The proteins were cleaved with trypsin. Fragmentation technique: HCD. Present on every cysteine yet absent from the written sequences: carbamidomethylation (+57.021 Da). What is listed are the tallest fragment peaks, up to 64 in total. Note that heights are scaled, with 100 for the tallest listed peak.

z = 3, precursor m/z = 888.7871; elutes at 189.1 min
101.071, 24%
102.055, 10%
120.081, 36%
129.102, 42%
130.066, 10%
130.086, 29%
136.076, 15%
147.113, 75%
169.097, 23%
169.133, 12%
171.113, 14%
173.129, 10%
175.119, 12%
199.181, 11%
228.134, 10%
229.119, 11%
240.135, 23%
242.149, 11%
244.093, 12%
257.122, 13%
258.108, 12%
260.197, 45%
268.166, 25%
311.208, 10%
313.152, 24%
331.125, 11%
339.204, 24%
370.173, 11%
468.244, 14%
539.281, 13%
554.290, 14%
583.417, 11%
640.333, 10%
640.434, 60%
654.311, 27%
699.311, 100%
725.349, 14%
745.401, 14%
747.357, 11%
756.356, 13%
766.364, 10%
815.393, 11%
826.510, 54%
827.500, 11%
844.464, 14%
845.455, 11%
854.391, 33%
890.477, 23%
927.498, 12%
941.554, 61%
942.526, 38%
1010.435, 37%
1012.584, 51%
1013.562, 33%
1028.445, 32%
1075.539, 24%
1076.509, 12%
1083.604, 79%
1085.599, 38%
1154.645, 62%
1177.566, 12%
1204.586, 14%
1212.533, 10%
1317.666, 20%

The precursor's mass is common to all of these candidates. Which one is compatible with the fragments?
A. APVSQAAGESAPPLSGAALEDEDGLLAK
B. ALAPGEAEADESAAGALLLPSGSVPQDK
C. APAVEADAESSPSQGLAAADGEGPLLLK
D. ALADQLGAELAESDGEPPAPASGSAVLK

Answer: C

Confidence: very high
Peak identities:
| m/z | ion |
|---|---|
| 101.071 | imm(Q) |
| 102.055 | imm(E) |
| 129.102 | y1-H2O |
| 130.086 | y1-NH3 |
| 147.113 | y1 |
| 169.097 | b2 |
| 171.113 | int. AV |
| 229.119 | int. VE |
| 240.135 | b3 |
| 242.149 | int. GLA |
| 244.093 | int. ADG |
| 258.108 | int. ADA |
| 260.197 | y2 |
| 268.166 | int. PAV |
| 311.208 | a4 |
| 313.152 | int. PSQ |
| 339.204 | b4 |
| 370.173 | int. PSQG |
| 468.244 | b5 |
| 539.281 | b6 |
| 554.290 | int. PSQGLA |
| 583.417 | y5 |
| 640.434 | y6 |
| 654.311 | b7 |
| 725.349 | b8 |
| 826.510 | y8 |
| 854.391 | b9 |
| 1010.435 | b11-H2O |
| 1012.584 | y10 |
| 1028.445 | b11 |
| 1083.604 | y11 |
| 1154.645 | y12 |
| 1204.586 | y25-NH3²⁺ |
| 1212.533 | b13 |